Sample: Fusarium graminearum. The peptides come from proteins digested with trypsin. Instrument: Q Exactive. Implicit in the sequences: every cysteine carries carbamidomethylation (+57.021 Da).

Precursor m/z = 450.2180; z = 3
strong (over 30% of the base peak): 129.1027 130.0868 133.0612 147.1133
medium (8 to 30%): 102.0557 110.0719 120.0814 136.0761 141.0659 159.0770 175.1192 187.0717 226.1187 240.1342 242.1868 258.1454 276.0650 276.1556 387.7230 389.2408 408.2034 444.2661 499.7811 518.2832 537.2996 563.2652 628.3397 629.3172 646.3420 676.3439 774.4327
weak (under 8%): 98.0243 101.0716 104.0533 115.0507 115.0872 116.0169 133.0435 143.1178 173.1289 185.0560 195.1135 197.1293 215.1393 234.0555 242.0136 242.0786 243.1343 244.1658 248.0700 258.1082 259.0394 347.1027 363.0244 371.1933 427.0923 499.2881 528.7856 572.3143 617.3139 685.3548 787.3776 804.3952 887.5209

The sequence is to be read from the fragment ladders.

The uncharged mass of the precursor at m/z 450.2180 (3+) is 1347.632 Da.

For the y series, read from the C-terminus and start from water plus a proton (19.018):
y1 147.1133: +128.0955 = K
y2 276.1556: +129.0423 = E
y3 389.2408: +113.0852 = L/I
y4 518.2832: +129.0424 = E
y5 646.3420: +128.0588 = Q
y6 774.4327: +128.0907 = K
y7 887.5209: +113.0882 = L/I
Spacing between the final y ion and MH+: 461.12 = an unread stretch

Result: <gap 461.12>LKQELEK, incomplete where a mass is shown. Mass does not tell L from I, so L stands for either.

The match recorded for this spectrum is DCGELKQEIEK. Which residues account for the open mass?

461.12 = DC(+57.02)GE (calculated 461.122)
Its calculated mass is 1347.634 Da, and the precursor gives 1347.632.

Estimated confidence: high, 99%
What each peak is: immonium Q 101.0716; immonium E 102.0557; y1-H2O 129.1027; y1-NH3 130.0868; immonium C(cam) 133.0435; y1 147.1133; a2 248.0700; y2-H2O 258.1454; b2 276.0650; y2 276.1556; CGE internal 347.1027; QEI internal 371.1933; y6²⁺ 387.7230; y3 389.2408; y7²⁺ 444.2661; ELKQ internal 499.2881; y8-H2O²⁺ 499.7811; y4 518.2832; y9-NH3²⁺ 528.7856; y9²⁺ 537.2996; y10²⁺ 617.3139; y5-NH3 629.3172; y5 646.3420; y6 774.4327; y7 887.5209